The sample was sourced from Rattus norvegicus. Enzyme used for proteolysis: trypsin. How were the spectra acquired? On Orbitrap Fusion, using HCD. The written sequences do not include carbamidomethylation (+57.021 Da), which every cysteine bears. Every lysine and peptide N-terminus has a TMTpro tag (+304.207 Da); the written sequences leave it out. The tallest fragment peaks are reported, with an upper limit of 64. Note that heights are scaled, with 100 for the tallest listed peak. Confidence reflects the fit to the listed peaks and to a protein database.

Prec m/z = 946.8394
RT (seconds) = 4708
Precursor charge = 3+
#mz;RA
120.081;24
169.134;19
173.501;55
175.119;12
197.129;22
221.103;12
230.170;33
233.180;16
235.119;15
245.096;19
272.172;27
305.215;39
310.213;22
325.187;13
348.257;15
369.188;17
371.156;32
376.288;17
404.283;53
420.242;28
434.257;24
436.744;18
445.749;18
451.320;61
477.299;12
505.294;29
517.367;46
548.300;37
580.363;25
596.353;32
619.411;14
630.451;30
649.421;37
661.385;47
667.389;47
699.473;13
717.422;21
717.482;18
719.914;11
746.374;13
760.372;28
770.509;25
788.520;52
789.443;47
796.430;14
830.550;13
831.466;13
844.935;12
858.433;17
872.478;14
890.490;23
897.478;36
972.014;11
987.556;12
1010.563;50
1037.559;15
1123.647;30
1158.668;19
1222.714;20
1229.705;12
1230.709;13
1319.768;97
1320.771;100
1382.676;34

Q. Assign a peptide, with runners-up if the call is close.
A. {"DQLQTFSEEHPVLLTEAPLNPR": 0.99}

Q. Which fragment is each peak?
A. F immonium 120.081, internal PV-CO 169.134, y1 175.119, internal PV 197.129, internal HP 235.119, y2 272.172, whole tag 305.215, internal PVL 310.213, internal PLN 325.187, y3-NH3 369.188, b1 420.242, b2 548.300, y5 596.353, b3 661.385, y6 667.389, y13-H2O(2+) 719.914, b10(2+) 760.372, b4 789.443, y7 796.430, b12(2+) 858.433, b5-H2O 872.478, b5 890.490, y8 897.478, y9 1010.563, b6 1037.559, y10 1123.647, y11 1222.714, y12 1319.768, y12 M+1 1320.771, b9 1382.676

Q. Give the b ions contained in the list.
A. b1, b2, b3, b4, b5, b6, b9, b10 and b12.

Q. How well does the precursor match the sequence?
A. Computed m/z 946.8367, giving +2.8 ppm error.

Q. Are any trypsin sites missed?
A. There are none.

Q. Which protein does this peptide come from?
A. Alpha-centractin (Actr1a, P85515), residues 97 to 118.